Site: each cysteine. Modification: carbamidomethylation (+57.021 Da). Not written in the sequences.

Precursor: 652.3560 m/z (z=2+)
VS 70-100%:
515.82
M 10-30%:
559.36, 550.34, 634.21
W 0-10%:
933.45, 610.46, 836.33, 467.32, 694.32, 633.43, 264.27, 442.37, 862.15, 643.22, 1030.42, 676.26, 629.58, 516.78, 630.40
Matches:
1) VSSPPPEPAPAVR, 99%
Molecular formula: C58H94N16O18
Calculated monoisotopic mass: 1302.6932 Da
Share of listed intensity explained: 88%
Backbone bonds with an ion: 6 of 12
Order taken from the database: V1-S2, P6-E7, P8-A9, P10-R13
Peak annotations:
ion	m/z
y4	442.37
y9^2+	467.32
y10^2+	515.82
y11-H2O^2+	550.34
y11^2+	559.36
y6	610.46
b7-H2O	676.26
b7	694.32
y8	836.33
y9	933.45

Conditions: Source species: Oryza sativa. Recorded for this sample: material: undifferentiated cultured cells; extract: tryptic digest; fraction: SCX fraction 2. The proteins had been digested by trypsin. MS/MS acquired on LTQ Orbitrap. Fragment m/z values are accurate only to about 0.5.